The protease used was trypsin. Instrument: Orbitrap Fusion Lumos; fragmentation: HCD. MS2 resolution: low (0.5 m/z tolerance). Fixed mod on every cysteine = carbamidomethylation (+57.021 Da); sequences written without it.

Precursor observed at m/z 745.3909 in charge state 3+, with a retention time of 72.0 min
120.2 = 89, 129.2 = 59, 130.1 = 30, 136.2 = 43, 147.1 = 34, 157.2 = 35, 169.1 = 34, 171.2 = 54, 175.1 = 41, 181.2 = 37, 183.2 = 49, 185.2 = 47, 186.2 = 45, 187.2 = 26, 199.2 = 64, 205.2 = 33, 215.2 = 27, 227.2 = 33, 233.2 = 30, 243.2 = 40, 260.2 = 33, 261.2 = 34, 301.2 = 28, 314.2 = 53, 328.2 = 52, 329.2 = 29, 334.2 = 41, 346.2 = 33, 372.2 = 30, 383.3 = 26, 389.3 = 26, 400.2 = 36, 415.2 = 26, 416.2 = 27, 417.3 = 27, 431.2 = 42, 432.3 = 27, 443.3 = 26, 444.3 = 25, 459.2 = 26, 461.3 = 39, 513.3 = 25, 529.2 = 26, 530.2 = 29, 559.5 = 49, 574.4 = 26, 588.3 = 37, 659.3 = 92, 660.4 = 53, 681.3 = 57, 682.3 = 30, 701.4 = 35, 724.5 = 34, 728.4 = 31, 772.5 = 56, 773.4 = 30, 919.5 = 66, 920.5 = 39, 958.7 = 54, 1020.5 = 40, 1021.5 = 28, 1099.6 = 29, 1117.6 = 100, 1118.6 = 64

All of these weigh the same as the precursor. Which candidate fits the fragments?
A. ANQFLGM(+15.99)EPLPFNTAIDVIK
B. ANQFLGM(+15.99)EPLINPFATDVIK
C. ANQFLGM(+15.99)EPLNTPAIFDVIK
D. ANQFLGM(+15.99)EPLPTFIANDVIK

It's D: ANQFLGM(+15.99)EPLPTFIANDVIK.

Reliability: 99%
What each peak is: 120.2 [F immonium], 129.2 [y1-18], 147.1 [y1], 260.2 [y2], 314.2 [b3], 443.3 [b4-18], 461.3 [b4], 559.5 [y10^2+ or b10^2+], 574.4 [b5], 588.3 [y5], 659.3 [y6], 772.5 [y7], 773.4 [y7 13C], 919.5 [y8], 920.5 [y8 13C], 1020.5 [y9], 1021.5 [y9 13C], 1099.6 [y10-18 or b10-18], 1117.6 [b10 or y10]